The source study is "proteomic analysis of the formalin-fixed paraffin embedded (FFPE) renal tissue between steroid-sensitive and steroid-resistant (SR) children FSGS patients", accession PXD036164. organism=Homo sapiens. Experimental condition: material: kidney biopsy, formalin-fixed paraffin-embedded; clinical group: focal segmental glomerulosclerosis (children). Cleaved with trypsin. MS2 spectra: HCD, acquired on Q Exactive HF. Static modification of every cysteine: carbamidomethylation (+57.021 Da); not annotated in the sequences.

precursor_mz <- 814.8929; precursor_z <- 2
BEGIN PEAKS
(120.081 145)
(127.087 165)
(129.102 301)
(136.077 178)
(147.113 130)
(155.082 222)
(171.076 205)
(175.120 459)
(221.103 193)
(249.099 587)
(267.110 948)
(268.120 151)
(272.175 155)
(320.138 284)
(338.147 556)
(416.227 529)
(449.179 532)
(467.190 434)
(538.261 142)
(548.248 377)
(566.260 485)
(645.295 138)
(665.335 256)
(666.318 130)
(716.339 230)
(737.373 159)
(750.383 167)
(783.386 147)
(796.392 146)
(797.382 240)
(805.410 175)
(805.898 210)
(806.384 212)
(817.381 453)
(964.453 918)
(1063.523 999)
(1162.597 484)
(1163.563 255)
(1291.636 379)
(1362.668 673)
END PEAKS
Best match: EHAEVVFTANDSGPR [99%]
PTMs: none
Elemental formula: C69H105N21O25
Monoisotopic mass: 1627.7590 Da
Share of listed intensity explained: 79%
Bonds covered: 11 of 14
Source protein: Transthyretin (TTR, P02766)
Location: 109-123
Neutral mass: 1627.771 Da
Residues the ladder does not order: E1-H2, N10-D11, S12-G13
Annotation: 1063.523 (y10) | 267.110 (b2) | 964.453 (y9) | 1362.668 (y13) | 249.099 (b2-H2O) | 338.147 (b3) | 449.179 (b4-H2O) | 416.227 (y4) | 566.260 (b5) | 1162.597 (y11) | 175.120 (y1) | 817.381 (y8) | 467.190 (b4) | 1291.636 (y12) | 548.248 (b5-H2O) | 320.138 (b3-H2O) | 665.335 (b6) | 716.339 (y7) | 155.082 (internal GP) | 806.384 (prec-NH3²⁺) | 127.087 (internal GP-CO) | 272.175 (y2) | 120.081 (immonium F) | 538.261 (a5) | 645.295 (y6)